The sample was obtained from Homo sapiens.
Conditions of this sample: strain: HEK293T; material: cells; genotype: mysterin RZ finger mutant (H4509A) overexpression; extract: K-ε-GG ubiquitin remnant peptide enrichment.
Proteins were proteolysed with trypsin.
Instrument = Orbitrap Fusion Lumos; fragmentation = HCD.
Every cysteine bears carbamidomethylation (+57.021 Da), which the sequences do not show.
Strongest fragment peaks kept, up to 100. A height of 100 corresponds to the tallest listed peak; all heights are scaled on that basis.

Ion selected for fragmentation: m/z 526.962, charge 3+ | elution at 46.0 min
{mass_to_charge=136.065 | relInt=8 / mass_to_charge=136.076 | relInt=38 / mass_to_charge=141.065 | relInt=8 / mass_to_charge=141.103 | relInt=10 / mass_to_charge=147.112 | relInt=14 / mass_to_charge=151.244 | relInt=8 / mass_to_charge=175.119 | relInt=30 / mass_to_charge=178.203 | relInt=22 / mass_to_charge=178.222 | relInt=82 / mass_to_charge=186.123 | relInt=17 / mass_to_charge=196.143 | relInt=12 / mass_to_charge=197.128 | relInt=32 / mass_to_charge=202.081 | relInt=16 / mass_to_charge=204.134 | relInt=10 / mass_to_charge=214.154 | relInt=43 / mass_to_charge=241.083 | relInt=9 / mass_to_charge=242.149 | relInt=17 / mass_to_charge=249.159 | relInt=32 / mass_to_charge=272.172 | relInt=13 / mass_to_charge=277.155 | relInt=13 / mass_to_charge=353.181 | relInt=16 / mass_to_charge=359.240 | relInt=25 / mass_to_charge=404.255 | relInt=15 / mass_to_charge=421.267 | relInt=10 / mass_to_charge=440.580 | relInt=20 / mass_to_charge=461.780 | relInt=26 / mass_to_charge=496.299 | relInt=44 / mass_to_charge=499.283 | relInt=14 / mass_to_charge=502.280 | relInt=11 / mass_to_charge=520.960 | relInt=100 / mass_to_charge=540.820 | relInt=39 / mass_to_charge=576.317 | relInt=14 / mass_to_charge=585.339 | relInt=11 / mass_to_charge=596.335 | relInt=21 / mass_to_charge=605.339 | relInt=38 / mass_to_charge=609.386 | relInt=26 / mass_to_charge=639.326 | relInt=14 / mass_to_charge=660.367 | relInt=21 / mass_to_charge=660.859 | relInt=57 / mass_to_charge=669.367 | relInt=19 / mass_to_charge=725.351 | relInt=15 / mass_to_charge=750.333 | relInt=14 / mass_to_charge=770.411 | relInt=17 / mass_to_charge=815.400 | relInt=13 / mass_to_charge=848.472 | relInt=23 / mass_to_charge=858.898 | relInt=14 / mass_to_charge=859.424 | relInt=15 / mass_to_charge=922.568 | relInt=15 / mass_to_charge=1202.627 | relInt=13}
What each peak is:
175.119: y1 +R
359.240: y3 +AL
496.299: y4 +H
609.386: y5 +L
922.568: y7 +AK(gg)
461.780: y7²⁺
540.820: y9²⁺ +SA
605.339: y10²⁺ +E
669.367: y11²⁺ +Q
242.149: b2 +QL
596.335: y10-H2O²⁺
660.367: y11-H2O²⁺
660.859: y11-NH3²⁺
353.181: b3-NH3
1202.627: b10-H2O
214.154: a2
520.960: precursor-H2O³⁺
Putative peptide: QLQESAAK(gg)LHALR
Certainty: 99%
Other possibilities: none in contention
Modifications: a diglycine remnant of ubiquitin on K8; Bonds covered: 8 of 12; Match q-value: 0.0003; Protein match: HAUS augmin-like complex subunit 7 (HAUS7, Q99871); Position in protein: 221-233; Precursor neutral mass: 1577.864 Da; Residues whose order the peaks leave open: Q1-L2, S5-A6, A7-K8, A11-L12